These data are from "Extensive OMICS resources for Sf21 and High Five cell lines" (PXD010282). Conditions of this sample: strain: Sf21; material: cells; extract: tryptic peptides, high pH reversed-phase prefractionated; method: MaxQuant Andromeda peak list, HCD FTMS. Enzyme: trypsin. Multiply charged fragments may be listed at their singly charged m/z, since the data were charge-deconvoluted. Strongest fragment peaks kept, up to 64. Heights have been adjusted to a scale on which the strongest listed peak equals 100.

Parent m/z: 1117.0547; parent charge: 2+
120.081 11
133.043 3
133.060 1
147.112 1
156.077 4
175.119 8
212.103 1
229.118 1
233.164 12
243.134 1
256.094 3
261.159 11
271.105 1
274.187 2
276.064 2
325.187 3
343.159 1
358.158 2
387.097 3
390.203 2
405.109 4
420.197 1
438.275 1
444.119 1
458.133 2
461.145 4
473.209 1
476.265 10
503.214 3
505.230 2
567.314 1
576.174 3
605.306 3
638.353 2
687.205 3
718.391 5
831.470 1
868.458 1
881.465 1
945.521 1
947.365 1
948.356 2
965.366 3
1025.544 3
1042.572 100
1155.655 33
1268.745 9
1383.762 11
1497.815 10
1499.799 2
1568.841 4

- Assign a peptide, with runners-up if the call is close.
  1. FLEDC[+57.0215]ANDIIPNILEAMVR (confidence 99%)

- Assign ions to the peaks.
  120.081 is immonium F, 133.043 is immonium C(cam), 175.119 is y1, 212.103 is int. PN, 229.118 is int. DI, 233.164 is a2, 243.134 is int. LE, 261.159 is b2, 274.187 is y2, 276.064 is int. DC[+57.0215], 325.187 is int. IPN, 343.159 is int. NDI, 387.097 is int. EDC[+57.0215]-H2O, 390.203 is b3, 405.109 is int. EDC[+57.0215], 461.145 is int. DC[+57.0215]AN, 476.265 is y4, 505.230 is b4, 567.314 is int. PNILE, 605.306 is y5, 638.353 is int. PNILEA, 718.391 is y6, 831.470 is y7, 945.521 is y8, 947.365 is b8-H2O, 965.366 is b8, 1025.544 is y9-NH3, 1042.572 is y9, 1155.655 is y10, 1268.745 is y11, 1383.762 is y12, 1497.815 is y13, 1568.841 is y14

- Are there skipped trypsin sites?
  None.

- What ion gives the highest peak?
  For m/z 1042.572, the assignment is y9: the last 9 residues (PNILEAMVR), charge 1+.